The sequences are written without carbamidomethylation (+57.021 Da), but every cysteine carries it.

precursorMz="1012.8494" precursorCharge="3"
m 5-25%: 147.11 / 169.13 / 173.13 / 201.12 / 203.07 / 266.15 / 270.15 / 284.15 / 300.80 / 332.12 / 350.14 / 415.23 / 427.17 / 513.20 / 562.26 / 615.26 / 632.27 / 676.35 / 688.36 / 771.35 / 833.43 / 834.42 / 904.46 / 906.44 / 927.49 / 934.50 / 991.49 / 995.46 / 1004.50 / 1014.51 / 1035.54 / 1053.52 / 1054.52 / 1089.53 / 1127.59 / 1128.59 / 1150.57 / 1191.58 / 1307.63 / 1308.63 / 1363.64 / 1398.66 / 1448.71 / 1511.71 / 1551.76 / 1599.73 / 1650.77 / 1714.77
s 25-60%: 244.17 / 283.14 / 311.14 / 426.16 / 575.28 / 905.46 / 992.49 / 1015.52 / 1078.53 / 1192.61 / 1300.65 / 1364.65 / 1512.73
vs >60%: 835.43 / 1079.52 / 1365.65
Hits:
#1 VTTSATTLQGEPVSISVSQDTVFINNEAK (90%)
Mods: none
Elemental formula: C130H214N34O49
Theoretical neutral mass: 3035.5299 Da
Precursor error: -1.2 ppm
Backbone bonds with an ion: 11 of 28
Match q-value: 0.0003
Precursor neutral mass: 3035.526 Da
Order not fixed by the main ion series: V1-T2, T3-E11, P12-I15, S16-V17, S18-Q19, N25-A28
Fragment ions:
147.11  y(1) +K
575.28  y(5)
688.36  y(6) +I
835.43  y(7) +F
934.50  y(8) +V
1035.54  y(9) +T
1150.57  y(10) +D
1365.65  y(12) +SQ
1551.76  y(14) +SV
201.12  b(2) +VT
1089.53  b(11)
173.13  a(2)
Looks chimeric with: YFDSFGDLSSASAIM[Oxidation]GNPK, charge 2, m/z 1011.96; its peaks: y(2) 244.17, b(2) 311.14, y(4) 415.23, b(3) 426.16, b(4) 513.20, y(5) 562.26, y(10) 991.49

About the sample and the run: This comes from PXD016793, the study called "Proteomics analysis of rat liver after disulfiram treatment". Source organism: Rattus norvegicus. Sample conditions: strain: Sprague-Dawley; material: liver; treatment: disulfiram; dose: 100 mg/kg body weight; medium: standard diet; time: 12 weeks. Peptides were produced with trypsin as the protease. Instrument: Q Exactive; fragmentation: HCD.